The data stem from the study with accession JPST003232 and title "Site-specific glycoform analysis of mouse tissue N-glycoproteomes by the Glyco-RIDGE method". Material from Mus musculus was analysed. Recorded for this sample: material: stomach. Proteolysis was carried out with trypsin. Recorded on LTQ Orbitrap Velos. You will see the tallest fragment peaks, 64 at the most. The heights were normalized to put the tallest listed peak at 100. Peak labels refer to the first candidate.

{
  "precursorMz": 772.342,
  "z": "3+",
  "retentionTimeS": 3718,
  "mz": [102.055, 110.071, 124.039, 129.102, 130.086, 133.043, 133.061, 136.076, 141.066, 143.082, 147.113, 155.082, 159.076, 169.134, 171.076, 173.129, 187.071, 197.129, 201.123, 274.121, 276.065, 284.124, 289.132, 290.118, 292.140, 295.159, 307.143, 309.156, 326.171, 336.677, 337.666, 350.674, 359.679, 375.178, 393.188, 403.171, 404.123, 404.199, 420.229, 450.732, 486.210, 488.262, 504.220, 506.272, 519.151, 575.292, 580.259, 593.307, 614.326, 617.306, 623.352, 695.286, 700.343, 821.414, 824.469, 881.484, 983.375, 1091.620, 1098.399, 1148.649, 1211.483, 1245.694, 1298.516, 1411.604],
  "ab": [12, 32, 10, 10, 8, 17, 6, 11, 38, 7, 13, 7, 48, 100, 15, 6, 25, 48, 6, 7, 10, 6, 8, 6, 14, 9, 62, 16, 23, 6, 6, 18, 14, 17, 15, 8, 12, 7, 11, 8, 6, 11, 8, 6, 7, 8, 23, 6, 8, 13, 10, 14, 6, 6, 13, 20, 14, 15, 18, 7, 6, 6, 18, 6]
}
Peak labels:
  147.113 y1
  307.143 y2
  420.229 y3
  580.259 y4
  695.286 y5
  983.375 y7
  1098.399 y8
  1211.483 y9
  1298.516 y10
  1411.604 y11
  187.071 b2
  284.124 b3
  129.102 y1-H2O
  130.086 y1-NH3
  289.132 y2-H2O
  290.118 y2-NH3
  403.171 y6-H2O^2
  159.076 a2
  292.140 internal PGH
  326.171 internal EPV
  393.188 internal PGHT
  404.123 internal DC[Carbamidomethyl]Q
  506.272 internal PGHTI
  519.151 internal DC[Carbamidomethyl]QD
  593.307 internal PGHTIS
  617.306 internal PVEPGH
  102.055 imm. E
  110.071 imm. H
  133.043 imm. C(cam)
Proposed peptide: GEPVEPGHTISIDC[Carbamidomethyl]QDC[Carbamidomethyl]IC[Carbamidomethyl]K (almost certain)
Calculated monoisotopic mass: 2314.0028 Da | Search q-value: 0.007 | Order not fixed by the main ion series: G1-E2, V4-T9, C14-Q15